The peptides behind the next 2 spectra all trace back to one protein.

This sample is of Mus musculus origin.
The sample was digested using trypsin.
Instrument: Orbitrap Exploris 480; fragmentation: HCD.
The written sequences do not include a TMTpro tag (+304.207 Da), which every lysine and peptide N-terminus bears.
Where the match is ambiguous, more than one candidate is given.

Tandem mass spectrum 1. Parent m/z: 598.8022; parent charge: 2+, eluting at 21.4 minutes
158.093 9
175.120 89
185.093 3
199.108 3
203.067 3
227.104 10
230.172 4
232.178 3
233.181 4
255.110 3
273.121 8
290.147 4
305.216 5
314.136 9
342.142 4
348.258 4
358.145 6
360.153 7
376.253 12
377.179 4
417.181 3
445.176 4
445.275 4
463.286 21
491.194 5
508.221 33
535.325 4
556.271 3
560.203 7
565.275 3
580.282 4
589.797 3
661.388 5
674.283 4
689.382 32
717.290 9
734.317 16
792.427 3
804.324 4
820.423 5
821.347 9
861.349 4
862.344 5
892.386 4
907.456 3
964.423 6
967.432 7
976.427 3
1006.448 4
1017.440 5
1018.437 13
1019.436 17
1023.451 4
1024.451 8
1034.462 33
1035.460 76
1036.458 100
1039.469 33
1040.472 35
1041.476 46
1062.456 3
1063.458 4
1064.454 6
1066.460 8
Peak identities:
- 175.120: y(1)
- 290.147: y(2)
- 377.179: y(3)
- 508.221: y(4)
- 734.317: y(6)
- 821.347: y(7)
- 376.253: b(1)
- 463.286: b(2)
- 689.382: b(4)
- 820.423: b(5)
- 907.456: b(6)
- 158.093: y(1)-NH3
- 273.121: y(2)-NH3
- 360.153: y(3)-NH3
- 491.194: y(4)-NH3
- 717.290: y(6)-NH3
- 804.324: y(7)-NH3
- 445.275: b(2)-H2O
- 348.258: a(1)
- 661.388: a(4)
- 792.427: a(5)
- 589.797: precursor-H2O^2+
- 314.136: SPE internal
- 358.145: PEM internal
- 445.176: SPEM internal
- 560.203: PEMSD internal
- 305.216: tag ion
Likeliest peptide: ASPEMSDR [secure, 99%]

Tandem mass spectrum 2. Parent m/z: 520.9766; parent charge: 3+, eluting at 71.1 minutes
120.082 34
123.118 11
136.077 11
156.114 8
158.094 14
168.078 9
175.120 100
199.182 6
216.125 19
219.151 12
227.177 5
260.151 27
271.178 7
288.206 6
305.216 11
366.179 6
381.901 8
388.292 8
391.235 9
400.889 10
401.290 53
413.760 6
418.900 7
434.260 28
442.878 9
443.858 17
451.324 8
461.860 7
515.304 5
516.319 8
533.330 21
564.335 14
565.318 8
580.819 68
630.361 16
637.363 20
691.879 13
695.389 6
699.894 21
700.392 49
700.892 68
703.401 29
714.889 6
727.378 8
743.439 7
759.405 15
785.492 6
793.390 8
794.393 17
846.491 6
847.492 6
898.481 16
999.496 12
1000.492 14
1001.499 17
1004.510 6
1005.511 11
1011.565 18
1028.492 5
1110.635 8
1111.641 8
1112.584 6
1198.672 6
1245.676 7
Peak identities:
- 175.120: y(1)
- 288.206: y(2)
- 401.290: y(3)
- 516.319: y(4)
- 630.361: y(5)
- 759.405: y(6)
- 564.335: y(9)^2+
- 434.260: b(1)
- 533.330: b(2)
- 580.819: b(7)^2+
- 637.363: b(8)^2+
- 158.094: y(1)-NH3
- 271.178: y(2)-NH3
- 898.481: y(7)-NH3
- 1011.565: y(8)-NH3
- 1110.635: y(9)-NH3
- 785.492: b(4)-NH3
- 515.304: precursor-NH3^3+
- 199.182: LL-CO internal
- 227.177: LL internal
- 305.216: tag ion
- 1111.641: y(9)-NH3 13C
Likeliest peptide: EVLRENDLLR [secure, 99%]

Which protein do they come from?
ELKS/Rab6-interacting/CAST family member 1 (Erc1, Q99MI1).

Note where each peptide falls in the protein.
EVLRENDLLR (160-169), ASPEMSDR (729-736).

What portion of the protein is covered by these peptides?
The coverage comes to 18 of 1120 residues, or 2%.